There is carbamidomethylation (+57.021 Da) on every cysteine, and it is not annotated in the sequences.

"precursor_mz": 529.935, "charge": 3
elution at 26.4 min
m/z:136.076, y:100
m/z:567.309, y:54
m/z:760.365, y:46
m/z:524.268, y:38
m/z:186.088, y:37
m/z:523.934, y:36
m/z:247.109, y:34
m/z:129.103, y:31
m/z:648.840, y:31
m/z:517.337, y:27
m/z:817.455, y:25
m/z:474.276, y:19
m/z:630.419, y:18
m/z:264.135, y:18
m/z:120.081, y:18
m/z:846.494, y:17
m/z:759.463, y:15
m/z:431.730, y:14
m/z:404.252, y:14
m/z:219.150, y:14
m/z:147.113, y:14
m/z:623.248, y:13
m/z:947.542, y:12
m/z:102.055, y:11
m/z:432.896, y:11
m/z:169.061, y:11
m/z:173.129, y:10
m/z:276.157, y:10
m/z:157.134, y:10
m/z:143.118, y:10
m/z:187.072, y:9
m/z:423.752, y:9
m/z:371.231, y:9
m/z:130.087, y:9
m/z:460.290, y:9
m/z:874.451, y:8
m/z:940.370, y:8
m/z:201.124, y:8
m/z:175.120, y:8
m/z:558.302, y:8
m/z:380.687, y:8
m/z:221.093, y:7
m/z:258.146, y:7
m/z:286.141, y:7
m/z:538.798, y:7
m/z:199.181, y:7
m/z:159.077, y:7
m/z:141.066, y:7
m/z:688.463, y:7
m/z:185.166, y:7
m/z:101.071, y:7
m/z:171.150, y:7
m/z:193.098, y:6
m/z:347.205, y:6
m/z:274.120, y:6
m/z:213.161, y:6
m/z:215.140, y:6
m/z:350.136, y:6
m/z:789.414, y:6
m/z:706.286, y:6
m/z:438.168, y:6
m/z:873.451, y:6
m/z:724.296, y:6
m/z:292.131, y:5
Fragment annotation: 147.113 y1 +K; 276.157 y2 +E; 404.252 y3 +K; 517.337 y4 +L; 630.419 y5 +I; 759.463 y6 +E; 846.494 y7 +S; 423.752 y7++; 947.542 y8 +T; 474.276 y8++; 538.798 y9++ +E; 567.309 y10++ +G; 648.840 y11++ +Y; 432.896 y11+++; 292.131 b2 +QY; 129.103 y1-H2O; 130.087 y1-NH3; 258.146 y2-H2O; 371.231 y6-H2O++; 558.302 y10-H2O++; 274.120 b2-H2O; 438.168 b3-NH3; 623.248 b5-H2O; 724.296 b6-H2O; 940.370 b8-H2O; 101.071 a1; 264.135 a2; 523.934 prec-H2O+++; 159.077 internal GE-CO; 169.061 internal GE-H2O; 187.072 internal GE; 193.098 internal YG-CO; 221.093 internal YG; 350.136 internal YGE; 102.055 immonium E; 136.076 immonium Y; 524.268 prec-H2O+++ isotope
Proposed peptides:
- QYYGETSEILKEK | very high
Modified residues: none
Elemental formula: C71H110N16O25
Explained intensity: 65%
Measured neutral mass: 1586.783 Da
Order not fixed by the main ion series: Q1-Y2

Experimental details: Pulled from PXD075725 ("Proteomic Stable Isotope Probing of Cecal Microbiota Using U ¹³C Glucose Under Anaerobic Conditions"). Conditions of this sample: organism: mouse cecal microbiota; treatment: 100% U-13C glucose labelling; medium: deoxygenated M9 medium with 0.3 g/L sodium thioglycolate; setting: anaerobic incubation. Peptides were produced with trypsin as the protease. Which instrument and fragmentation? Orbitrap Fusion Lumos and HCD.